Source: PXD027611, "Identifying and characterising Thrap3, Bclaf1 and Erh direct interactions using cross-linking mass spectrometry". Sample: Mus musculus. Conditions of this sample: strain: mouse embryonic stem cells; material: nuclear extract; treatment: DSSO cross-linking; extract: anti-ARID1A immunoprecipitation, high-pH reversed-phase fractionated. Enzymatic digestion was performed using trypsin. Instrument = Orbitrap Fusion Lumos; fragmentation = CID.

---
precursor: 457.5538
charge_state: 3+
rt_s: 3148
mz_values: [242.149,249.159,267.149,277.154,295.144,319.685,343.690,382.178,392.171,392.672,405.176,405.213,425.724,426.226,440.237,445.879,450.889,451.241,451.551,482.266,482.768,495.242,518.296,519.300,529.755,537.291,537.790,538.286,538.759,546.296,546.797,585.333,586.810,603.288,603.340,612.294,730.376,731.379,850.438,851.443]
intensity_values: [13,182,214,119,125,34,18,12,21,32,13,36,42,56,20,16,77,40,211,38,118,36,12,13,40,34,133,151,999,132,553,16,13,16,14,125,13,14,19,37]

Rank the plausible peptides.
* FFSSSEFVQHR, 0.99

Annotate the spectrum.
538.759	y9²⁺
267.149	a2
451.551	parent-H2O³⁺
295.144	b2
612.294	y10²⁺
529.755	y9-H2O²⁺
495.242	y8²⁺
440.237	y3
343.690	y5²⁺
603.288	y10-H2O²⁺
382.178	b3